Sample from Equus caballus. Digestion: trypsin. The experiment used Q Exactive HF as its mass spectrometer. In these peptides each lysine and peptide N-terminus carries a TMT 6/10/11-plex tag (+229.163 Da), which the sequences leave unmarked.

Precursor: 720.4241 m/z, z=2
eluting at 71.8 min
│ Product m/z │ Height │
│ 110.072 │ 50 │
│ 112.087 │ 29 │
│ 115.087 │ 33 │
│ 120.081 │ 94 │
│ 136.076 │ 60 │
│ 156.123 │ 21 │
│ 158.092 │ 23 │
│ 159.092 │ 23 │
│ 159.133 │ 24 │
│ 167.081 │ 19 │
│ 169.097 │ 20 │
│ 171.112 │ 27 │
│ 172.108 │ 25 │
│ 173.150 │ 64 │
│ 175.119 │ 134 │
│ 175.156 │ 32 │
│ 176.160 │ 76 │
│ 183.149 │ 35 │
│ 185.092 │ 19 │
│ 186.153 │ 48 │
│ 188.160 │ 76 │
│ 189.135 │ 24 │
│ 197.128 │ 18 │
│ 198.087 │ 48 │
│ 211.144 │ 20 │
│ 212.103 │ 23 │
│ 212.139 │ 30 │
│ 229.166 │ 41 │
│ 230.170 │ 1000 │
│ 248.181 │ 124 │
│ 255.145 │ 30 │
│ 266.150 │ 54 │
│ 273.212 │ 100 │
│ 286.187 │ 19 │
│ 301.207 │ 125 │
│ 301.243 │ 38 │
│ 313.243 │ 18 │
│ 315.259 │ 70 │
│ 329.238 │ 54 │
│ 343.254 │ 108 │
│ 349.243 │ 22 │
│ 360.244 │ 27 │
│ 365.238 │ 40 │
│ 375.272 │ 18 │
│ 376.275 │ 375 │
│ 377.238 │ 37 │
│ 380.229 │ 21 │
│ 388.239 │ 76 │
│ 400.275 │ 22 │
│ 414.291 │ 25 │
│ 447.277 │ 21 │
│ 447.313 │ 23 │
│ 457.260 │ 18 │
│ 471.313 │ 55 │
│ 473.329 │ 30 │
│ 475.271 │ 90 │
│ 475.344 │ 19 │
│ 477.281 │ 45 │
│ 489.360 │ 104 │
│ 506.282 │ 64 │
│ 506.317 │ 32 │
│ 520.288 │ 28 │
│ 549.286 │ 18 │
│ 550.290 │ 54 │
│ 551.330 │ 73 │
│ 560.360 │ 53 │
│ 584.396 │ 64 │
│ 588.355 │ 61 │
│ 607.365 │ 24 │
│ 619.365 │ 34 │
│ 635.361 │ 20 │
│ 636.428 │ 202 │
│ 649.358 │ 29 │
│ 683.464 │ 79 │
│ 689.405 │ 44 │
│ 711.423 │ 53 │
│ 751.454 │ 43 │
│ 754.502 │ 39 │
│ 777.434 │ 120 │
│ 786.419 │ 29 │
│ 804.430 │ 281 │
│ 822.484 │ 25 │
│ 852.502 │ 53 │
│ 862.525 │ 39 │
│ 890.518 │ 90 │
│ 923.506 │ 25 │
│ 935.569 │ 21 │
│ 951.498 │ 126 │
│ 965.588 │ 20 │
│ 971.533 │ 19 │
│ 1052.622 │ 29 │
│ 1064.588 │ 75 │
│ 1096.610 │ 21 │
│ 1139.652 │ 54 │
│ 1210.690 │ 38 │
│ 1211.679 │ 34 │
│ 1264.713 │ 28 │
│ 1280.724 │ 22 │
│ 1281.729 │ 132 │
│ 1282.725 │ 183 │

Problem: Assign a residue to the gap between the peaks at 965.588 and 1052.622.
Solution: The gap is 87.034, which matches serine (S), residue mass 87.032.

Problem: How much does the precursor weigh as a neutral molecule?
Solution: 1438.834 Da [(m/z − 1.00728) × 2].

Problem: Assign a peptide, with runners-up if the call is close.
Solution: ASSLTDFIK (99%)

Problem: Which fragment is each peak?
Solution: 230.170: whole tag | 376.275: y1 | 804.430: b6 | 636.428: y3 | 951.498: b7 | 301.207: b1 | 489.360: y2 | 273.212: a1 | 120.081: immonium F | 475.271: b3 | 388.239: b2 | 1064.588: b8 | 588.355: b4 | 1139.652: y8 | 852.502: y5 | 560.360: a4 | 711.423: p-H2O(2+) | 689.405: b5 | 751.454: y4 | 1052.622: y7 | 786.419: b6-H2O | 360.244: a2 | 923.506: a7 | 447.277: a3 | 965.588: y6 | 457.260: b3-H2O

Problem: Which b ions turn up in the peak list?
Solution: b1, b2, b3, b4, b5, b6, b7 and b8.

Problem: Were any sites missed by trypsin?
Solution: Zero.